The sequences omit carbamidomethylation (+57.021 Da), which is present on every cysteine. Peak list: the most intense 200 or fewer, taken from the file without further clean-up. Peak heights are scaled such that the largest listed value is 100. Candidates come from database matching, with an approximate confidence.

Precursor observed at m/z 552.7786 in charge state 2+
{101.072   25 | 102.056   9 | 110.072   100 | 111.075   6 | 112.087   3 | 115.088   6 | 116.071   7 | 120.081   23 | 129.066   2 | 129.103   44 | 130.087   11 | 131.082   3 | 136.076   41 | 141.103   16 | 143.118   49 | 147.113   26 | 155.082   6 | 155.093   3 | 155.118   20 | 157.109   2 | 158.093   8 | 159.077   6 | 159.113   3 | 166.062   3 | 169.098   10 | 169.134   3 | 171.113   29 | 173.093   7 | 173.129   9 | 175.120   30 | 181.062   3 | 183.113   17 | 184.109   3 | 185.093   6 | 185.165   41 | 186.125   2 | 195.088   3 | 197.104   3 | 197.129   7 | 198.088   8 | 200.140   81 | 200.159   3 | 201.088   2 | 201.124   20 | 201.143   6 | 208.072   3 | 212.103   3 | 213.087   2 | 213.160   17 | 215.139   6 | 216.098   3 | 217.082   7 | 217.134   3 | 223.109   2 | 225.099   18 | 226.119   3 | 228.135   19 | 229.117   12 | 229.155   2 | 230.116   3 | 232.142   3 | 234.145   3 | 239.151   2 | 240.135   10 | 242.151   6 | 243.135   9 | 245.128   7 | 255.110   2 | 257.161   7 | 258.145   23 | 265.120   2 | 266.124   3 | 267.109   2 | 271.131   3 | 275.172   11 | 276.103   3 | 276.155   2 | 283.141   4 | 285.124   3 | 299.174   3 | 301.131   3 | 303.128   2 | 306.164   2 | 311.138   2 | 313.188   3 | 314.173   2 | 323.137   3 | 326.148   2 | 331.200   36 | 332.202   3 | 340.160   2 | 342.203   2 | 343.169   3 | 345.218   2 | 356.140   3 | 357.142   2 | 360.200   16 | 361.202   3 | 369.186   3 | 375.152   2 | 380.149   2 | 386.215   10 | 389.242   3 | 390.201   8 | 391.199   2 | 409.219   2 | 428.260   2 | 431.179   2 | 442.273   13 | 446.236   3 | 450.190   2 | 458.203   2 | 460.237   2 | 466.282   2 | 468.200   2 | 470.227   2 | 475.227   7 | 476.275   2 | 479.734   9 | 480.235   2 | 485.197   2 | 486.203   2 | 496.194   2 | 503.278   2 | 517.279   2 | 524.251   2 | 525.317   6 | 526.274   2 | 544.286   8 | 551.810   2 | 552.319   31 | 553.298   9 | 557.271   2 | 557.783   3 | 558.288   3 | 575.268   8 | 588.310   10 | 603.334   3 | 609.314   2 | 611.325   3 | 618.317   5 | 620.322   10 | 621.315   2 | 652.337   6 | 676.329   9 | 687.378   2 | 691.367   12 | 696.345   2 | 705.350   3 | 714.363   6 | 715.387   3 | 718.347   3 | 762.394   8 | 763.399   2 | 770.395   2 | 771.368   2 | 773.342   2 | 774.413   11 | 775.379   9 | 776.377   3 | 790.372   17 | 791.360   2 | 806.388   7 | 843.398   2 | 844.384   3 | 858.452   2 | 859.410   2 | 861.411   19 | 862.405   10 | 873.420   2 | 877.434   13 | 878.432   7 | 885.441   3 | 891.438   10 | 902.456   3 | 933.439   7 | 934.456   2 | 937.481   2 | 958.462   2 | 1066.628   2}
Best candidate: NIATSDLDQK
Confidence: 0.99
Modifications: none; Monoisotopic mass: 1103.5459 Da; Precursor error: -2.9 ppm; Bonds covered: 8 of 9; Protein's organism: Neurospora crassa
Peaks accounted for: 200.140 is a2; 129.103 is y1-H2O; 147.113 is y1; 101.072 is immonium Q; 258.145 is y2-NH3; 228.135 is b2; 877.434 is y8; 275.172 is y2; 130.087 is y1-NH3; 390.201 is y3; 257.161 is y2-H2O; 878.432 is y8 M+1; 806.388 is y7; 618.317 is y5; 299.174 is b3; 705.350 is y6; 859.410 is y8-H2O; 503.278 is y4; 958.462 is b9; 470.227 is b5-NH3

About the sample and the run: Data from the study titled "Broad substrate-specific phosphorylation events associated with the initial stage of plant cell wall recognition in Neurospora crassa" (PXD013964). Species of origin: Neurospora crassa. Conditions of this sample: strain: FGSC 2489; genotype: wild type; medium: Vogel's salts, pre-grown on 2% sucrose; treatment: cellobiose; dose: 0.5%; time: 2 minute. The digesting enzyme was trypsin. Instrument for these spectra: Q Exactive.